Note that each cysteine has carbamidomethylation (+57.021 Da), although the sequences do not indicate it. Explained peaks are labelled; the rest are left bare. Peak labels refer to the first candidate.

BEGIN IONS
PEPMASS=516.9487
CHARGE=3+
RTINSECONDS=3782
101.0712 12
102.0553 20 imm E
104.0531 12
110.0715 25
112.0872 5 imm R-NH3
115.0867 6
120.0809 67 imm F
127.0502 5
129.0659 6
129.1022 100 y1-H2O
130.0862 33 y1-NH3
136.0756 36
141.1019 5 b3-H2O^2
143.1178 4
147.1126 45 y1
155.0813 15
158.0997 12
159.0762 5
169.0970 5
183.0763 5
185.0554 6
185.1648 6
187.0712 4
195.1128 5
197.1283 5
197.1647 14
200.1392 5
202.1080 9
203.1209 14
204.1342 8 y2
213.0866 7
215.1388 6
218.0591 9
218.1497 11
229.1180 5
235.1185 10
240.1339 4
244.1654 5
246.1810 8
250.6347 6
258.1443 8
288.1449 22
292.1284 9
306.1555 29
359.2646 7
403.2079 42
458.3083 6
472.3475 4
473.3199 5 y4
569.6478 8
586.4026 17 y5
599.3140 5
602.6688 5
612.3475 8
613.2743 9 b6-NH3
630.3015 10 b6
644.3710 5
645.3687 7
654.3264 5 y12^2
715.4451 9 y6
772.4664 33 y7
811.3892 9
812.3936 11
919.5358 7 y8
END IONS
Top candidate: KIGCGNFGELRLGK - 99%
PTMs: only the fixed ones
Elemental formula: C67H113N21O19S
Bond coverage: 8 of 13
Residues the ladder does not order: K1-I2, G3-N6, R11-L12

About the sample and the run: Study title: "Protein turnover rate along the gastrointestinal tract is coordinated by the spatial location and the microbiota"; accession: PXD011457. Organism(s): Mus musculus. The study measures protein turnover and expression of intestinal epithelial cell proteins in mice by in vivo stable isotope labelling over time. Five intestinal segments are compared, and germ-free mice are compared with conventionally raised mice. Experimental condition: fraction: SAX fraction pH 11. Cleavage enzyme: trypsin. Fragmentation: HCD.